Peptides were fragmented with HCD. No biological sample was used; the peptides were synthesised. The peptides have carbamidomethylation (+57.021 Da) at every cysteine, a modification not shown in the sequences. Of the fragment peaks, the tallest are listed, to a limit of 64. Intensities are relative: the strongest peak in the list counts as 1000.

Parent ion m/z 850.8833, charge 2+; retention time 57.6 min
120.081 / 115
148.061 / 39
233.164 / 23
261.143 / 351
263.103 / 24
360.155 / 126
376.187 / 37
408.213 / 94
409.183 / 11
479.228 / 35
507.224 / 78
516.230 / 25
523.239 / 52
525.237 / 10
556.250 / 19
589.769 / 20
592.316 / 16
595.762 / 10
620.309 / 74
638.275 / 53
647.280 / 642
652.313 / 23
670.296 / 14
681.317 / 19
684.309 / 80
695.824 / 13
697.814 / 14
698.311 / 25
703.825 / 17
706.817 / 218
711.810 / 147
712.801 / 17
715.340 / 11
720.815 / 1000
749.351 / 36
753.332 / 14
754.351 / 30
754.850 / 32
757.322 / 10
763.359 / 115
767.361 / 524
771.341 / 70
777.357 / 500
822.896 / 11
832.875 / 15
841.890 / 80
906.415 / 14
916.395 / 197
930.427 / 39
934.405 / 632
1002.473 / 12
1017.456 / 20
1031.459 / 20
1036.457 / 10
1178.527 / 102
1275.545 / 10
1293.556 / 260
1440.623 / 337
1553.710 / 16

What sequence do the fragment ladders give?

Since the precursor at m/z 850.8833 has charge 2+, its neutral mass is 1699.752 Da.

Starting from water plus a proton (19.018), the y series reads from the C-terminus:
y1 148.061: +129.043 = E
y2 261.143: +113.082 = L/I
y3 408.213: +147.070 = F
y4 523.239: +115.026 = D
y6 767.361: +244.122 = perhaps F + P, or L/I + M (order unknown)
y7 930.427: +163.066 = Y
y8 1017.456: +87.029 = S
What remains between the final y ion and the whole peptide (MH+)? 683.30 = residues left unassigned

b ladder, starting at 1.007 for a proton, read from the N-terminus:
b ion 409.183: +408.176 = residues left unassigned
b ion 556.250: +147.067 = F
b ion 684.309: +128.059 = Q
b ion 771.341: +87.032 = S
b ion 934.405: +163.064 = Y
b ion 1031.459: +97.054 = P
b ion 1178.527: +147.068 = F
b ion 1293.556: +115.029 = D
b ion 1440.623: +147.067 = F
b ion 1553.710: +113.087 = L/I
From the last b ion up to MH+ less water: 129.04 = E

The steps fix (408.176 Da)FQSYPFDFLE, where a mass stands for residues that they leave open. Read L as L or I.

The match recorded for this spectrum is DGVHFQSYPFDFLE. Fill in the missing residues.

408.176: DGVH, 408.176 by calculation
Calculated mass 1699.752 Da; observed 1699.752 Da.

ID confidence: 99%
Peaks accounted for: 120.081 F immonium, 148.061 y1, 261.143 y2, 263.103 int FD, 360.155 int PFD, 376.187 int DFL, 408.213 y3, 409.183 b4, 507.224 b9-H2O²⁺, 516.230 b9²⁺, 523.239 y4, 556.250 b5, 589.769 b10²⁺, 620.309 int PFDFL, 638.275 b11-H2O²⁺, 647.280 b11²⁺, 684.309 b6, 706.817 y11-NH3²⁺, 711.810 b12-H2O²⁺, 720.815 b12²⁺, 749.351 y6-H2O, 753.332 b7-H2O, 767.361 y6, 771.341 b7, 777.357 b13²⁺, 906.415 a8, 916.395 b8-H2O, 930.427 y7, 934.405 b8, 1017.456 y8, 1031.459 b9, 1178.527 b10, 1275.545 b11-H2O, 1293.556 b11, 1440.623 b12, 1553.710 b13